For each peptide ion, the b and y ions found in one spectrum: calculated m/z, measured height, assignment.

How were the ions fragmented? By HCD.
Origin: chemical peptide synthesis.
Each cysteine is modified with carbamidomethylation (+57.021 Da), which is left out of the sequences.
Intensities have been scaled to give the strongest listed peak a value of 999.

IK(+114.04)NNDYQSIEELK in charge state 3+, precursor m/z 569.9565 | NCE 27
147.113 ... 70 [y1],
260.197 ... 100 [y2],
350.175 ... 240 [b5^2],
356.229 ... 70 [b2],
359.703 ... 20 [y6^2],
389.239 ... 70 [y3],
423.732 ... 30 [y7^2],
431.706 ... 70 [b6^2],
470.272 ... 30 [b3],
495.736 ... 40 [b7^2],
505.264 ... 30 [y8^2],
518.282 ... 250 [y4],
539.252 ... 30 [b8^2],
584.315 ... 80 [b4],
631.366 ... 220 [y5],
699.342 ... 809 [b5],
718.398 ... 999 [y6],
781.378 ... 10 [b12^2],
797.889 ... 30 [y12^2],
846.457 ... 400 [y7],
862.405 ... 200 [b6],
990.464 ... 30 [b7],
1009.520 ... 70 [y8],
1077.496 ... 20 [b8]

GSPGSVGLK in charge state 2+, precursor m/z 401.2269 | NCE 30
145.061 ... 90 [b2],
147.113 ... 150 [y1],
242.114 ... 40 [b3],
260.197 ... 30 [y2],
317.218 ... 90 [y3],
329.200 ... 999 [y7^2],
416.287 ... 50 [y4],
503.319 ... 80 [y5],
560.340 ... 390 [y6],
657.393 ... 210 [y7]

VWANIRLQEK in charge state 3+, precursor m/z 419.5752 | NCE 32
147.113 ... 210 [y1],
276.155 ... 80 [y2],
286.155 ... 70 [b2],
393.745 ... 30 [y6^2],
404.214 ... 20 [y3],
450.767 ... 140 [y7^2],
486.285 ... 999 [y8^2],
517.298 ... 50 [y4],
579.325 ... 559 [y9^2],
673.399 ... 100 [y5],
786.483 ... 110 [y6],
900.526 ... 290 [y7],
971.563 ... 260 [y8]

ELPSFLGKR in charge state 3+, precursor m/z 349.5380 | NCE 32
175.119 ... 430 [y1],
237.163 ... 40 [y4^2],
243.134 ... 20 [b2],
303.214 ... 50 [y2],
310.698 ... 80 [y5^2],
354.214 ... 180 [y6^2],
360.235 ... 529 [y3],
402.740 ... 140 [y7^2],
473.319 ... 529 [y4],
620.388 ... 420 [y5],
707.420 ... 999 [y6]

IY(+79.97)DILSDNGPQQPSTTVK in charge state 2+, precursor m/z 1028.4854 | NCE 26
147.113 ... 50 [y1],
347.229 ... 60 [y3],
357.121 ... 80 [b2],
472.148 ... 619 [b3],
585.232 ... 709 [b4],
632.361 ... 999 [y6],
698.316 ... 310 [b5],
760.420 ... 120 [y7],
900.375 ... 60 [b7],
985.531 ... 230 [y9],
1042.553 ... 310 [y10],
1156.596 ... 180 [y11],
1271.623 ... 270 [y12],
1358.655 ... 789 [y13],
1424.609 ... 190 [b12],
1471.739 ... 260 [y14]

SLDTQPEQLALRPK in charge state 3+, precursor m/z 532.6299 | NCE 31
147.113 ... 20 [y1],
201.123 ... 460 [b2],
244.166 ... 170 [y2],
292.698 ... 10 [y5^2],
316.150 ... 140 [b3],
349.240 ... 20 [y6^2],
400.267 ... 130 [y3],
413.269 ... 30 [y7^2],
417.198 ... 50 [b4],
477.790 ... 20 [y8^2],
513.351 ... 200 [y4],
526.317 ... 999 [y9^2],
545.257 ... 40 [b5],
584.388 ... 400 [y5],
590.346 ... 90 [y10^2],
640.870 ... 190 [y11^2],
697.472 ... 270 [y6],
698.383 ... 859 [y12^2],
754.925 ... 40 [y13^2],
771.352 ... 10 [b7],
825.531 ... 210 [y7],
954.573 ... 70 [y8],
1051.626 ... 669 [y9]

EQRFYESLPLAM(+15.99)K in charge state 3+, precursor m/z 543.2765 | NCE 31
147.113 ... 50 [y1],
288.165 ... 539 [y5^2],
294.148 ... 100 [y2],
344.707 ... 20 [y6^2],
365.185 ... 180 [y3],
414.210 ... 20 [b3],
427.196 ... 20 [b6^2],
470.712 ... 30 [b7^2],
478.269 ... 120 [y4],
561.278 ... 30 [b4],
575.322 ... 999 [y5],
688.406 ... 30 [y6],
724.341 ... 80 [b5],
775.438 ... 70 [y7],
853.384 ... 130 [b6],
940.416 ... 380 [b7],
1053.500 ... 140 [b8]

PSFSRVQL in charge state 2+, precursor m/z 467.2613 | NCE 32
132.102 ... 50 [y1],
185.092 ... 150 [b2],
260.160 ... 10 [y2],
288.150 ... 20 [b5^2],
401.714 ... 50 [b7^2],
515.330 ... 20 [y4],
602.362 ... 180 [y5],
674.362 ... 30 [b6],
749.430 ... 500 [y6],
802.421 ... 30 [b7],
836.462 ... 999 [y7]

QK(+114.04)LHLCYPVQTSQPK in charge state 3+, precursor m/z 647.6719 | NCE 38
147.113 ... 200 [y1],
244.166 ... 999 [y2],
367.719 ... 130 [b5^2],
371.204 ... 40 [b2],
372.224 ... 70 [y3],
394.219 ... 40 [y7^2],
442.745 ... 100 [y8^2],
447.734 ... 50 [b6^2],
459.256 ... 210 [y4],
524.277 ... 80 [y9^2],
560.304 ... 390 [y5],
621.347 ... 80 [b4],
688.362 ... 470 [y6],
734.431 ... 150 [b5],
787.431 ... 360 [y7],
849.425 ... 90 [b13^2],
884.484 ... 599 [y8],
894.461 ... 100 [b6],
1047.547 ... 70 [y9],
1057.525 ... 80 [b7],
1207.578 ... 50 [y10]

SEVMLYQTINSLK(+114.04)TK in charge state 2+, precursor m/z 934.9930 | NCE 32
147.113 ... 30 [y1],
217.082 ... 609 [b2],
248.160 ... 80 [y2],
316.150 ... 999 [b3],
447.191 ... 320 [b4],
490.298 ... 330 [y3],
560.275 ... 120 [b5],
603.382 ... 110 [y4],
690.414 ... 200 [y5],
723.338 ... 70 [b6],
804.457 ... 340 [y6],
917.541 ... 250 [y7],
1018.589 ... 470 [y8],
1146.648 ... 400 [y9],
1309.711 ... 599 [y10],
1422.795 ... 210 [y11],
1553.836 ... 90 [y12]